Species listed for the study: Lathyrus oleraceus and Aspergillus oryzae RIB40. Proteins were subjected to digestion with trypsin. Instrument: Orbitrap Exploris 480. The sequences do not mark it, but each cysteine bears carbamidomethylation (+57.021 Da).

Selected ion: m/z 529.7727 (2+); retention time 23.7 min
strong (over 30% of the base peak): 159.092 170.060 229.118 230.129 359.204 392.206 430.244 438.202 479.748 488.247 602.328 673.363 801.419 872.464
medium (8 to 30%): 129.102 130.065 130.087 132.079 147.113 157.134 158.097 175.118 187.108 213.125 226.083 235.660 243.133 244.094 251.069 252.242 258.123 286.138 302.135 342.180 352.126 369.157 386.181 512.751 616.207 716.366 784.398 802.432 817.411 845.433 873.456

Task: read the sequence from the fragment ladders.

Given a precursor m/z of 529.7727 and a charge of 2+, the neutral mass equals 1057.531 Da.

y ions, from the C-terminus, starting at water plus a proton (19.018):
y1 175.118: +156.100 = R
y3 359.204: +184.086 = a gap that could be P + S
y4 430.244: +71.040 = A
y6 602.328: +172.084 = a gap that could be A + T
y7 673.363: +71.035 = A
y8 801.419: +128.056 = Q
y9 872.464: +71.045 = A
Interval from the last y ion to the full peptide (MH+): 186.07 = W

The b-ion series, read from the N-terminus, with a start of 1.007 (one proton):
b2 258.123: +257.116 = a gap that could be A + W, or E + Q
b3 386.181: +128.058 = Q

Reading, N- to C-terminus: WAQA<gap 172.084>A<gap 184.086>R (unresolved stretches are given as masses).

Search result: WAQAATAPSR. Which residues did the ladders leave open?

AT accounts for the 172.084 gap (calc. 172.085).
PS accounts for the 184.086 gap (calc. 184.085).
The peptide's calculated mass is 1057.530 Da.

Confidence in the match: 99%
Interpreted peaks: y7 673.36 | y8 801.42 | y6 602.33 | Imm-W 159.09 | y8-H2O^2+ 392.21 | y9 872.46 | y4 430.24 | a2 230.13 | y3 359.20 | b2 258.12 | y8-NH3 784.40 | y1 175.12 | b3-NH3 369.16 | y3-NH3 342.18 | b3 386.18